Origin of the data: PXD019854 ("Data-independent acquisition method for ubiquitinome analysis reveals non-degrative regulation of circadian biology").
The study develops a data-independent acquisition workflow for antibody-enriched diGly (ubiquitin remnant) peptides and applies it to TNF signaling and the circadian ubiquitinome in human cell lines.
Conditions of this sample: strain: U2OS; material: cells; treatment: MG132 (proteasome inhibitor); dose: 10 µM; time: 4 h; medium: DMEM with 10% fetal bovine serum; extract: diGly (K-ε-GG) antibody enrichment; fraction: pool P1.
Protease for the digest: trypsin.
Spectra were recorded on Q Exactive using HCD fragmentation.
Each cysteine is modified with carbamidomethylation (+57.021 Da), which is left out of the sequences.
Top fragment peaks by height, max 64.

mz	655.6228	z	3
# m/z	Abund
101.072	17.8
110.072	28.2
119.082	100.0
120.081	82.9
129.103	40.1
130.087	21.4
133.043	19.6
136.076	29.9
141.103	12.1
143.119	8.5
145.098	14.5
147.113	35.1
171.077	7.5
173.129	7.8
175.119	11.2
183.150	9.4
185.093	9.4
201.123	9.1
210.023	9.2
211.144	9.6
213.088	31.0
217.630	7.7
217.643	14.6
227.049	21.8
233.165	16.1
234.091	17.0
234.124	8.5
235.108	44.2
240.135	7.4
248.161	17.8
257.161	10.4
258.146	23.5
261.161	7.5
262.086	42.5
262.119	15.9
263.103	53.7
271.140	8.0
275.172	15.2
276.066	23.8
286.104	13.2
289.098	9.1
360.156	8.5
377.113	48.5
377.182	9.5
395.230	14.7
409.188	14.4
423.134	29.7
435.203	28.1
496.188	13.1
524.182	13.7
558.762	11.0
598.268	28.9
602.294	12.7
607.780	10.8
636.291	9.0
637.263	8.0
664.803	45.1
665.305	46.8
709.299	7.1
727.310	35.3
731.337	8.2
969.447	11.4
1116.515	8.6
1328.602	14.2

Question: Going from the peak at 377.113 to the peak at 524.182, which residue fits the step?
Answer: A gap of 147.069 fits phenylalanine (F), residue mass 147.068.

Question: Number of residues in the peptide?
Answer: 14 residues long.

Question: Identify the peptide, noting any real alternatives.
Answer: TCDFLPDFK(gg)EYCQK - 99%

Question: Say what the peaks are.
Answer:
101.072,immonium Q
120.081,immonium F
129.103,y1-H2O
130.087,y1-NH3
133.043,immonium C(cam)
136.076,immonium Y
147.113,y1
234.091,a2
257.161,y2-H2O
258.146,y2-NH3
262.086,b2
275.172,y2
360.156,PDF internal
377.113,b3
423.134,CDF internal
435.203,y3
496.188,a4
524.182,b4
558.762,y7²⁺
598.268,y4
602.294,PDFK(gg) internal
637.263,b5
664.803,y9²⁺
665.305,y9²⁺ iso1
709.299,y5-H2O
727.310,y5
731.337,PDFK(gg)E internal
969.447,y6
1116.515,y7
1328.602,y9

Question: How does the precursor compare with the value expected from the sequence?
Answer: The deviation from the calculated m/z of 655.6221 is +1.1 ppm.

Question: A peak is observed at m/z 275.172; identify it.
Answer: The peak at m/z 275.172 is assigned to y2, which represents the last 2 residues (QK), charge 1+.

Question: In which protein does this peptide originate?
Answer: Serpin B8 (SERPINB8, P50452), residues 97 to 110.

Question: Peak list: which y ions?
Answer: y1, y2, y3, y4, y5, y6, y7 and y9.